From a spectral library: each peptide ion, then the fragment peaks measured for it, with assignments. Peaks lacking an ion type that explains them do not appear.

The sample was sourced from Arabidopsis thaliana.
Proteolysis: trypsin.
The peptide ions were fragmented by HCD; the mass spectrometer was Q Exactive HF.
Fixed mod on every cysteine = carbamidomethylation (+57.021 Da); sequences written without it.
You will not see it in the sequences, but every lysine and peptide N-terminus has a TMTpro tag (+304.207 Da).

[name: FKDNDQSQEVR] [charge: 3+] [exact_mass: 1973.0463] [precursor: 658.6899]
#Ion m/z;relative abundance;label
112.087;152;imm. R-NH3
120.081;264;imm. F
158.092;173;y1-NH3
175.119;999;y1
274.187;617;y2
305.214;545;intact tag
452.281;116;b1
500.310;120;b3++
531.291;120;y4
614.844;195;b5++
618.320;127;y5
678.873;112;b6++
729.354;120;y6-NH3
746.379;791;y6
786.416;135;b8++
900.466;116;b10++
900.966;159;b10++ iso1
901.467;203;b10++ iso2
975.448;550;y8
1090.473;123;y9
P(correct): 99%

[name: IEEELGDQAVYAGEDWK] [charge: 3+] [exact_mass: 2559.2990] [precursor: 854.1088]
#Ion m/z;relative abundance;label
101.071;124;imm. Q
102.055;113;imm. E
136.076;277;imm. Y
159.092;79;imm. W
173.056;131;internal-GD
187.072;44;internal-GE
200.103;55;internal-QA
207.113;74;internal-YA-CO
235.109;66;internal-YA
244.094;114;internal-DQ
286.140;126;internal-LGD
301.114;160;internal-GDQ
305.214;95;intact tag
372.152;48;internal-GDQA
373.135;39;internal-AGED
414.198;95;internal-LGDQ
418.298;199;b1
451.320;628;y1
547.340;161;b2
637.399;427;y2
676.384;232;b3
752.426;211;y3
777.432;39;a4
787.415;81;b4-H2O
805.426;999;b4
881.468;70;y4
900.500;64;b5-H2O
918.510;416;b5
938.490;326;y5
975.531;162;b6
1009.526;165;y6
1090.558;275;b7
1218.619;89;b8
1289.653;132;b9
1388.722;48;b10
P(correct): 99%

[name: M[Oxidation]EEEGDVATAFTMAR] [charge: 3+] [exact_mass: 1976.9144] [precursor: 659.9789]
#Ion m/z;relative abundance;label
102.055;847;imm. E
104.053;530;imm. M
120.081;588;imm. F
145.097;110;internal-AT-CO
155.081;179;internal-AT-H2O
158.092;174;y1-NH3
173.092;193;internal-AT
175.119;705;y1
229.130;138;y2-NH3
241.082;248;internal-EE-H2O
246.156;126;y2
249.124;108;internal-FT
259.093;154;internal-EE
284.087;159;internal-EGD-H2O
302.098;139;internal-EGD
305.214;509;intact tag
377.196;121;y3
452.250;597;b1
478.244;262;y4
517.292;132;b2-CH4SO
581.292;598;b2
625.312;624;y5
696.348;505;y6
710.334;462;b3
797.395;764;y7
850.424;226;y8-H2O
868.432;778;y8
947.425;521;b6-CH4SO
1011.425;999;b6
P(correct): 99%

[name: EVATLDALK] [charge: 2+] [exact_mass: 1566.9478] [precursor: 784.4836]
#Ion m/z;relative abundance;label
102.056;92;imm. E
305.214;386;intact tag
406.261;90;a1
434.257;409;b1
451.320;999;y1
533.326;247;b2
564.404;222;y2
604.360;199;b3
635.441;291;y3
705.410;173;b4
750.468;122;y4
818.491;98;b5
863.558;60;y5
933.521;309;b6
964.598;62;y6
1004.557;182;b7
P(correct): 99%

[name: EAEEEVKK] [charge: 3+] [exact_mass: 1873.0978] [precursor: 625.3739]
#Ion m/z;relative abundance;label
305.214;159;intact tag
434.258;111;b1
451.320;999;y1
505.295;41;b2
634.337;50;b3
720.933;32;y7++
763.377;51;b4
892.421;82;b5
P(correct): 99%